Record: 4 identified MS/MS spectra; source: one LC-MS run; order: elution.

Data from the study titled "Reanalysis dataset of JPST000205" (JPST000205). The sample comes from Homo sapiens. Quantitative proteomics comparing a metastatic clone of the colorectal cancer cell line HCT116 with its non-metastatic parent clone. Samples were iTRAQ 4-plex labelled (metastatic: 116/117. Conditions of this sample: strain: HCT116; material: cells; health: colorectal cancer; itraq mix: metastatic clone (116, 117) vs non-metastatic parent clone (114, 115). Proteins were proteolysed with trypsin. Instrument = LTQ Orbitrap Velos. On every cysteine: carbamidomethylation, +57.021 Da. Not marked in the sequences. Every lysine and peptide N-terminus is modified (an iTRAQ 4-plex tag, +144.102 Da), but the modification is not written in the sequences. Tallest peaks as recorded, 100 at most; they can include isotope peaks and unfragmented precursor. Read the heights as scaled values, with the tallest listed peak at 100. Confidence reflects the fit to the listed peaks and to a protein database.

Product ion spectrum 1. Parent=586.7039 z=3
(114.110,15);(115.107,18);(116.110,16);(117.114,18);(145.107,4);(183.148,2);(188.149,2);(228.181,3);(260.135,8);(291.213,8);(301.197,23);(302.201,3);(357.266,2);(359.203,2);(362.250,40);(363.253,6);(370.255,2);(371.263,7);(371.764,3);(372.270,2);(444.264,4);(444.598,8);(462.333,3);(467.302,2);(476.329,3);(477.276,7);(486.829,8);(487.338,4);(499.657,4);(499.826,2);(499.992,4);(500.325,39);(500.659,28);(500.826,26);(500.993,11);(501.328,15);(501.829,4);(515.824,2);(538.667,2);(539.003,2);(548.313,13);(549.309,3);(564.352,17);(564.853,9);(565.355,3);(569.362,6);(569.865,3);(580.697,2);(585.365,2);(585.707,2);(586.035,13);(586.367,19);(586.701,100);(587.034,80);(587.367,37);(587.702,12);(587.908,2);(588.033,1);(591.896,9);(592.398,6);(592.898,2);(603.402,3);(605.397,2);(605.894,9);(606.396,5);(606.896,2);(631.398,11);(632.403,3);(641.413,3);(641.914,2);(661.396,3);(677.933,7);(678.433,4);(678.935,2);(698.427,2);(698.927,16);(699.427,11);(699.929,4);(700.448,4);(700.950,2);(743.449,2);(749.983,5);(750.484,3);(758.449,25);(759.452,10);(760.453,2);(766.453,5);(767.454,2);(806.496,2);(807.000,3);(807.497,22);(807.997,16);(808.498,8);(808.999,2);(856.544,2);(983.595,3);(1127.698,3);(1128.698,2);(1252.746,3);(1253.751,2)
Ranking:
1. DVKPKPIADAK: 99%
Chemical formula: C69[13C]12H140N18[15N]4O20; Error: +0.0 ppm; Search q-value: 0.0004; From protein: Microtubule-associated protein 4 (MAP4, P27816); Observed mass: 1757.090 Da; Residues the ladder does not order: none
Labelled peaks: 291.21 y1 +K, 362.25 y2 +A, 477.28 y3 +D, 548.31 y4 +A, 661.40 y5 +I, 758.45 y6 +P, 515.82 y7++ +K, 1127.70 y8 +P, 564.35 y8++, 700.45 y9++ +K, 467.30 y9+++, 749.98 y10++ +V, 500.33 y10+++, 260.14 b1 +D, 359.20 b2 +V, 631.40 b3 +K, 605.89 b7++, 641.41 b8++ +A, 698.93 b9++ +D, 603.40 a3, 580.70 p-H2O+++, 586.70 p+++, 370.26 KP internal, 372.27 VK internal, 766.45 PKPIAD internal, 114.11 reporter ion, 115.11 reporter ion, 116.11 reporter ion, 117.11 reporter ion, 363.25 y2 iso1, 500.66 y10+++ iso1, 500.99 y10+++ iso2, 501.33 y10+++ iso3, 564.85 y8++ iso1, 565.36 y8++ iso2, 587.03 p+++ iso1, 587.37 p+++ iso2, 587.70 p+++ iso3, 606.40 b7++ iso1, 606.90 b7++ iso2, 632.40 b3 iso1, 641.91 b8++ iso1, 699.43 b9++ iso1, 699.93 b9++ iso2, 700.95 y9++ iso1, 750.48 y10++ iso1, 759.45 y6 iso1, 760.45 y6 iso2, 767.45 PKPIAD internal iso1, 1128.70 y8 iso1

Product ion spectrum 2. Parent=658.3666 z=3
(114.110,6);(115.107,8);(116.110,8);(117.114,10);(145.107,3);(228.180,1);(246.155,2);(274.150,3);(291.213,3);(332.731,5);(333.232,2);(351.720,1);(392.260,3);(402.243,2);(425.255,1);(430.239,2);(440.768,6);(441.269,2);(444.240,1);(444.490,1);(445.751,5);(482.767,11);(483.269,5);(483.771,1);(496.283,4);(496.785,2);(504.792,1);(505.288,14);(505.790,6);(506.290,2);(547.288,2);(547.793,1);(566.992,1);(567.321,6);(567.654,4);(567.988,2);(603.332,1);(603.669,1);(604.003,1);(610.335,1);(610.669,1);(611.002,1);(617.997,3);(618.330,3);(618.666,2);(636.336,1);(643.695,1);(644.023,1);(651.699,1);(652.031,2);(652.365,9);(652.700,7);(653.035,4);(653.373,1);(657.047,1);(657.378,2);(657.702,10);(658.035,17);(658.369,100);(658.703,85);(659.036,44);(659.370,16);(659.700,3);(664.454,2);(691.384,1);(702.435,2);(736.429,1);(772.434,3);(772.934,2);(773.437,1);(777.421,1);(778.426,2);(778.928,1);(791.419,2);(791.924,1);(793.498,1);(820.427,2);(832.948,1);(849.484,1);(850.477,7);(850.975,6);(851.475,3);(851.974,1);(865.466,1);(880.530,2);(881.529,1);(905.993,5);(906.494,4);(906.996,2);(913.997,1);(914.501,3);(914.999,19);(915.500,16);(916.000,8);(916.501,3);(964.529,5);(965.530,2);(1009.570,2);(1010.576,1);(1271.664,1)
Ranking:
1. EGVKFDESEKTK: 90%
Chemical formula: C76[13C]12H145N19[15N]4O27; Error: -9.3 ppm; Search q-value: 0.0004; From protein: Endoplasmin (HSP90B1, P14625); Observed mass: 1972.078 Da; Residues the ladder does not order: G2-V3
Labelled peaks: 291.21 y1 +K, 392.26 y2 +T, 664.45 y3 +K, 332.73 y3++, 793.50 y4 +E, 880.53 y5 +S, 440.77 y5++, 1009.57 y6 +E, 505.29 y6++, 1271.66 y8 +FD, 636.34 y8++, 772.43 y9++ +K, 850.48 y11++ +GV, 567.32 y11+++, 274.15 b1 +E, 430.24 b3 +GV, 702.44 b4 +K, 351.72 b4++, 425.26 b5++ +F, 964.53 b6 +D, 482.77 b6++, 547.29 b7++ +E, 791.42 b10++ +SEK, 496.28 y6-H2O++, 832.95 b11-H2O++, 246.16 a1, 402.24 a3, 652.37 p-H2O+++, 658.37 p+++, 145.11 tag ion, 114.11 reporter ion, 115.11 reporter ion, 116.11 reporter ion, 117.11 reporter ion, 333.23 y3++ iso1, 441.27 y5++ iso1, 483.27 b6++ iso1, 483.77 b6++ iso2, 496.79 y6-H2O++ iso1, 505.79 y6++ iso1, 506.29 y6++ iso2, 547.79 b7++ iso1, 567.65 y11+++ iso1, 567.99 y11+++ iso2, 652.70 p-H2O+++ iso1, 653.04 p-H2O+++ iso2, 653.37 p-H2O+++ iso3, 658.70 p+++ iso1, 659.04 p+++ iso2, 659.37 p+++ iso3, 772.93 y9++ iso1, 773.44 y9++ iso2, 791.92 b10++ iso1, 850.98 y11++ iso1, 851.48 y11++ iso2, 851.97 y11++ iso3, 881.53 y5 iso1, 965.53 b6 iso1, 1010.58 y6 iso1

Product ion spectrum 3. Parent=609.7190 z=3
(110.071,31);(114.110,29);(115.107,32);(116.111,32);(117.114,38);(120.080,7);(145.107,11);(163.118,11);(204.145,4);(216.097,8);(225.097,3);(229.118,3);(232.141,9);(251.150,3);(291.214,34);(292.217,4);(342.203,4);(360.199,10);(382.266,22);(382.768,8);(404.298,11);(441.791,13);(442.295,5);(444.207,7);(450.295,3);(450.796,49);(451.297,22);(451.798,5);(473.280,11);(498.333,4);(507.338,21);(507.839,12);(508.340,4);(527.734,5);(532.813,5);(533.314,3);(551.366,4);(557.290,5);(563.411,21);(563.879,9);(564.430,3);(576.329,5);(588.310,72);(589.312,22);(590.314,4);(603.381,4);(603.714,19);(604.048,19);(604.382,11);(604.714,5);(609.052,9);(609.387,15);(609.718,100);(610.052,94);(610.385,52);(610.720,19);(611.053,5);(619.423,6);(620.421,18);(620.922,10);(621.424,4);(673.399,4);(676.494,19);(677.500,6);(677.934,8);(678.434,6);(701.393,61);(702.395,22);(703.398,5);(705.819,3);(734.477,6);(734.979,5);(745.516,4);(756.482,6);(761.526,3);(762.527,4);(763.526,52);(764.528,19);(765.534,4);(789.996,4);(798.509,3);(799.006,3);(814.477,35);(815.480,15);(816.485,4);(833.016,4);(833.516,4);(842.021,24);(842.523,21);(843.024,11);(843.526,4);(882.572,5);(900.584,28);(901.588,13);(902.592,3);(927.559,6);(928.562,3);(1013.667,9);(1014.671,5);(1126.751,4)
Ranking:
1. SQLDIIIHSLKK: 99%
Chemical formula: C75[13C]9H147N20[15N]3O21; Error: -0.2 ppm; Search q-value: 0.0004; From protein: X-ray repair cross-complementing protein 5 (XRCC5, P13010); Observed mass: 1826.135 Da; Residues the ladder does not order: none
Labelled peaks: 291.21 y1 +K, 563.41 y2 +K, 676.49 y3 +L, 763.53 y4 +S, 382.27 y4++, 900.58 y5 +H, 450.80 y5++, 1013.67 y6 +I, 507.34 y6++, 1126.75 y7 +I, 563.88 y7++, 620.42 y8++ +I, 677.93 y9++ +D, 734.48 y10++ +L, 798.51 y11++ +Q, 232.14 b1 +S, 360.20 b2 +Q, 473.28 b3 +L, 588.31 b4 +D, 701.39 b5 +I, 814.48 b6 +I, 927.56 b7 +I, 532.81 b8++ +H, 576.33 b9++ +S, 745.52 y4-H2O, 882.57 y5-H2O, 441.79 y5-H2O++, 498.33 y6-H2O++, 790.00 y11-NH3++, 204.15 a1, 673.40 a5, 603.71 p-H2O+++, 609.72 p+++, 225.10 HS internal, 229.12 LD internal, 251.15 IH internal, 342.20 LDI internal, 110.07 imm. H, 145.11 tag ion, 114.11 reporter ion, 115.11 reporter ion, 116.11 reporter ion, 117.11 reporter ion, 292.22 y1 iso1, 382.77 y4++ iso1, 442.30 y5-H2O++ iso1, 451.30 y5++ iso1, 451.80 y5++ iso2, 507.84 y6++ iso1, 508.34 y6++ iso2, 533.31 b8++ iso1, 589.31 b4 iso1, 590.31 b4 iso2, 604.05 p-H2O+++ iso1, 604.38 p-H2O+++ iso2, 604.71 p-H2O+++ iso3, 610.05 p+++ iso1, 610.39 p+++ iso2, 610.72 p+++ iso3, 620.92 y8++ iso1, 621.42 y8++ iso2, 677.50 y3 iso1, 678.43 y9++ iso1, 702.40 b5 iso1, 703.40 b5 iso2, 734.98 y10++ iso1, 764.53 y4 iso1, 765.53 y4 iso2, 799.01 y11++ iso1, 815.48 b6 iso1, 816.49 b6 iso2, 901.59 y5 iso1, 902.59 y5 iso2, 928.56 b7 iso1, 1014.67 y6 iso1

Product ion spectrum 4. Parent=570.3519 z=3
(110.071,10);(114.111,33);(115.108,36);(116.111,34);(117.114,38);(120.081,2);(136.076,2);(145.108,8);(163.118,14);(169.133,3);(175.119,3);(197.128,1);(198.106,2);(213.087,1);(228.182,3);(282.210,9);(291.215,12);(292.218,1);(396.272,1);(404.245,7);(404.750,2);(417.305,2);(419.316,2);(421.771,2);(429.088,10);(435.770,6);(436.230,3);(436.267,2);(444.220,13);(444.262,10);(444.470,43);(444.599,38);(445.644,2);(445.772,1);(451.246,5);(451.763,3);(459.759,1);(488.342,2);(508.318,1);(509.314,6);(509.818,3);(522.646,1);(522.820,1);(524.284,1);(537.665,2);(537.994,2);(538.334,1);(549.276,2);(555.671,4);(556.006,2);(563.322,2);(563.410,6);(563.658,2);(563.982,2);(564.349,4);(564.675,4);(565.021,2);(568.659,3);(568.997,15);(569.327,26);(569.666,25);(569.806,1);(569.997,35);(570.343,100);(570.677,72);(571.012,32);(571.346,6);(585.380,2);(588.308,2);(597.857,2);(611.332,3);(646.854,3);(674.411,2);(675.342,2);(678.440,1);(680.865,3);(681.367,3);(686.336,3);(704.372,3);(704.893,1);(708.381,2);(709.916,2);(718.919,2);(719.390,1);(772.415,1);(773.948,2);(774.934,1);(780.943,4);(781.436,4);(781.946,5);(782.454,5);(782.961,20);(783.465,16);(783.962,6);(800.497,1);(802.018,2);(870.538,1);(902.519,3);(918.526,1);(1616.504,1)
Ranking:
1. KSSTPEEVKK: 95%
Chemical formula: C64[13C]12H133N17[15N]4O22; Error: +7.1 ppm; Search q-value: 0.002; From protein: Cofilin-1 (CFL1, P23528); Observed mass: 1708.034 Da; Residues the ladder does not order: S2-T4, P5-E6
Labelled peaks: 291.22 y1 +K, 563.41 y2 +K, 282.21 y2++, 396.27 y4++ +EV, 509.31 y6++ +PE, 417.31 b1 +K, 918.53 b6, 459.76 b6++, 524.28 b7++ +E, 709.92 b9++ +VK, 674.41 b4-H2O, 451.25 b6-NH3++, 564.35 p-H2O+++, 564.68 p-NH3+++, 145.11 tag ion, 114.11 reporter ion, 115.11 reporter ion, 116.11 reporter ion, 117.11 reporter ion, 292.22 y1 iso1, 509.82 y6++ iso1